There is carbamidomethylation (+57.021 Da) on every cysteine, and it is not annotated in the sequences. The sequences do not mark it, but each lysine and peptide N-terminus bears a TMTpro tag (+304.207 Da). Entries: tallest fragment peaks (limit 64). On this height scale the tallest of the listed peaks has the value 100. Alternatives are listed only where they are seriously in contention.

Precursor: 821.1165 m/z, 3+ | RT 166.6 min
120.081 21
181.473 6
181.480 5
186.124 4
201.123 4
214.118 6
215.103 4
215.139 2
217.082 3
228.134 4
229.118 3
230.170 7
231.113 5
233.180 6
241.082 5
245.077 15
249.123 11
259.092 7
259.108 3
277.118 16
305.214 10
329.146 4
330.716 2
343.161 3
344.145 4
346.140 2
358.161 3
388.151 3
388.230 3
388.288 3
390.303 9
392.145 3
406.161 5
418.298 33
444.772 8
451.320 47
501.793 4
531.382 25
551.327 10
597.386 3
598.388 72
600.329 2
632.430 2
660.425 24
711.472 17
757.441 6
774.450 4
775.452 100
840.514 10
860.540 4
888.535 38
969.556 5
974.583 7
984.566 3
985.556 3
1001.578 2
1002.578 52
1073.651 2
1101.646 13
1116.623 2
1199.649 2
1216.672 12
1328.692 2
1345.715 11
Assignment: ILEDLNVDEFEEIFK (prob. 99%)
Modifications: only the fixed ones
Mass error: -0.3 ppm
Matched intensity: 90%
Backbone bonds with an ion: 14 of 14
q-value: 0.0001
Fragment ions:
120.081	imm(F)
186.124	internal NV-CO
201.123	internal DL-CO
214.118	internal NV
215.103	internal VD
217.082	internal ED-CO
228.134	internal LN
229.118	internal DL
241.082	internal EE-H2O
245.077	internal ED
249.123	internal EF-CO
259.092	internal EE
259.108	internal EF-H2O
277.118	internal EF
305.214	whole tag
329.146	internal NVD
343.161	internal DLN
344.145	internal VDE
358.161	internal LED
388.151	internal EFE-H2O
390.303	a1
392.145	internal DEF
406.161	internal EFE
418.298	b1
451.320	y1
531.382	b2
598.388	y2
632.430	a3
660.425	b3
711.472	y3
757.441	b4-H2O
775.452	b4
840.514	y4
860.540	a5
888.535	b5
969.556	y5
974.583	a6
984.566	b6-H2O
985.556	b6-NH3
1002.578	b6
1073.651	a7
1101.646	b7
1116.623	y6
1199.649	b8-NH3
1216.672	b8
1328.692	b9-NH3
1345.715	b9

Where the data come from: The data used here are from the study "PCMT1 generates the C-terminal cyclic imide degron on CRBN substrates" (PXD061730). Species listed for the study: Homo sapiens and Mus musculus. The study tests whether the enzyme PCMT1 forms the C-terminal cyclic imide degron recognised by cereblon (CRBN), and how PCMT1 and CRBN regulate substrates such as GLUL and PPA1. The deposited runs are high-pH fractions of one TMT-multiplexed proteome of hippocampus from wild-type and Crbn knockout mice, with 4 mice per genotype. Sample conditions: run type: fraction series; material: hippocampus; tmt channels: wild type and Crbn knockout mice (4 each); fraction: 7. Protease: trypsin. The instrument in this experiment was Orbitrap Eclipse; ions were fragmented by HCD.